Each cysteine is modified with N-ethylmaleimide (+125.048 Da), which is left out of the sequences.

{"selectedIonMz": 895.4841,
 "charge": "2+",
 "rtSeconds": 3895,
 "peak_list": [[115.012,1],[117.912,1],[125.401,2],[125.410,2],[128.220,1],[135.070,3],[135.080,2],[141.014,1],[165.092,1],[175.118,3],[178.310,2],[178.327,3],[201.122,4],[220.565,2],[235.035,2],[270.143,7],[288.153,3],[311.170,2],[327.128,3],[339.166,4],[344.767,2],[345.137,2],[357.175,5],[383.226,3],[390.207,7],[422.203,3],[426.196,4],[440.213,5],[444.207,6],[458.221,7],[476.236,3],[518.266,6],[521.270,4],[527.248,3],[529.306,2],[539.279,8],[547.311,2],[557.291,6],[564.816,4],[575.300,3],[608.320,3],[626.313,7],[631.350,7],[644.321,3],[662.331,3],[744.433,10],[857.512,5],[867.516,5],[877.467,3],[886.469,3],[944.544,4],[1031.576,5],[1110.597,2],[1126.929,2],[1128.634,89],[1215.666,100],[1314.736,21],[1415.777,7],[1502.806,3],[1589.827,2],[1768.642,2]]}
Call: LSSSTVSPSSLLLQSQR [99%]
Chemical formula: C75H132N22O28; Calculated mass: 1788.9581 Da; Error: -2.5 ppm; Explained intensity: 76%; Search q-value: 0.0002; Precursor neutral mass: 1788.954 Da; Specificity: one end was not made by the enzyme
Labelled peaks: 175.118: y1; 390.207: y3; 518.266: y4; 631.350: y5; 744.433: y6; 857.512: y7; 944.544: y8; 1031.576: y9; 1128.634: y10; 564.816: y10^2; 1215.666: y11; 1314.736: y12; 1415.777: y13; 1502.806: y14; 1589.827: y15; 201.122: b2; 288.153: b3; 476.236: b5; 575.300: b6; 662.331: b7; 270.143: b3-H2O; 357.175: b4-H2O; 458.221: b5-H2O; 557.291: b6-H2O; 644.321: b7-H2O; 886.469: precursor-H2O^2

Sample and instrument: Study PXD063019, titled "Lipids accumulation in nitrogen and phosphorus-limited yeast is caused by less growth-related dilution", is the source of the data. Species in the dataset: Yarrowia lipolytica and Rhodotorula toruloides. Sample conditions: strain: IFO0880; material: cells; method: label-free data-dependent acquisition, Orbitrap Fusion Lumos. The protease here was trypsin. Fragmentation method: HCD.